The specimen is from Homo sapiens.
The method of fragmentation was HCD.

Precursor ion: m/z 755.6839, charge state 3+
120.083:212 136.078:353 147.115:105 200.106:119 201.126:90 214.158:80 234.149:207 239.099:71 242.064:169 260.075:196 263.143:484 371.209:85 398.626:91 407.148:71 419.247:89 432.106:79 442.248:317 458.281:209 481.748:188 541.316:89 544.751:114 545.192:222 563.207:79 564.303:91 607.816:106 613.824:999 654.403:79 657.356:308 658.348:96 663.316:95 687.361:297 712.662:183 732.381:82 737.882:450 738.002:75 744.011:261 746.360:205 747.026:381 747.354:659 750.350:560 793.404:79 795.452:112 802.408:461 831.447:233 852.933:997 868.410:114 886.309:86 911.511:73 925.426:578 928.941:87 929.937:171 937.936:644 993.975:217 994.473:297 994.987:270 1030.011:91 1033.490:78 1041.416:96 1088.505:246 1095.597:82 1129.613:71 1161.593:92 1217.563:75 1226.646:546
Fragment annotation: y1 147.115, y2 234.149, y3 371.209, y4 442.248, y5 541.316, y6 654.403, y8 911.511, y11 1226.646, y11^2 613.824, y12^2 687.361, y13^2 737.882, y14^2 802.408, y15^2 852.933, y14-H2O^2 793.404, Imm-F 120.083
Suggested sequence: (ac)-SALSC(cam)TETFPSMQELVAHSK
Reliability: confident, 99%
PTMs: acetylation on the N-terminus and carbamidomethylation on C5
Calculated monoisotopic mass: 2264.0453 Da
Precursor error: -6.8 ppm
Protein: Zinc finger protein 414 (ZNF414, Q96IQ9)
Position in protein: 148-167
Neutral mass: 2264.030 Da
Residues whose order the peaks leave open: S1-C5, P10-M12, Q13-E14